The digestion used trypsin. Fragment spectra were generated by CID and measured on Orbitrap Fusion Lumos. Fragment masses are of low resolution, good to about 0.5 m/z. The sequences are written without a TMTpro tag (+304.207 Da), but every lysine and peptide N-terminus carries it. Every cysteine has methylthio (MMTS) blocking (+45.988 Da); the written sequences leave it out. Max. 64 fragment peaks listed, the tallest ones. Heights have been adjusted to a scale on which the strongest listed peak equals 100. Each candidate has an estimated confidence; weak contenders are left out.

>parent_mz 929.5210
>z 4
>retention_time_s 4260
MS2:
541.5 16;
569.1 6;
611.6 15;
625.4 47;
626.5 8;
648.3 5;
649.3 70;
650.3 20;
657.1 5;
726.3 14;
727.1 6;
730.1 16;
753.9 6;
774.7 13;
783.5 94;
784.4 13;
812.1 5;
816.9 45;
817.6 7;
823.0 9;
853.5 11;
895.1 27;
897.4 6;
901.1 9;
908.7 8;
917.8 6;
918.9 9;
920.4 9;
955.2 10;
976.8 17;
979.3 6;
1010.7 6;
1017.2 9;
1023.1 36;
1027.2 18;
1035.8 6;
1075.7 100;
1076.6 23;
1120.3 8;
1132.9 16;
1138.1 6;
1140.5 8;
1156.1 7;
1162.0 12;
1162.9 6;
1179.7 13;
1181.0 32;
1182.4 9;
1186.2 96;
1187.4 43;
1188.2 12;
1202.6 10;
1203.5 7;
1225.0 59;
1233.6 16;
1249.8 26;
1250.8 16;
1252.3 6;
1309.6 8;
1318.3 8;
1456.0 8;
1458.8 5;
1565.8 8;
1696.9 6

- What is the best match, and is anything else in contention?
  NKPTSLW(ox)NPTYGSWFTEKPTK
Confidence in the match: 90%

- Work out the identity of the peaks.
  y3 (649.3); y4++ (541.5); y7 (1458.8); y7++ (730.1); y10++ (895.1); y11++ (976.8); y13++ (1075.7); y14++ (1132.9); y15++ (1233.6); b5++ (569.1); b6 (1249.8); b6++ (625.4); b7++ (726.3); b8 (1565.8); b8++ (783.5); b15++ (1202.6); b18+++ (1023.1); b11-H2O++ (955.2); b14-H2O++ (1120.3); y12++ or b13-H2O++ (1027.2); y3 isotope (650.3); b6 isotope (1250.8)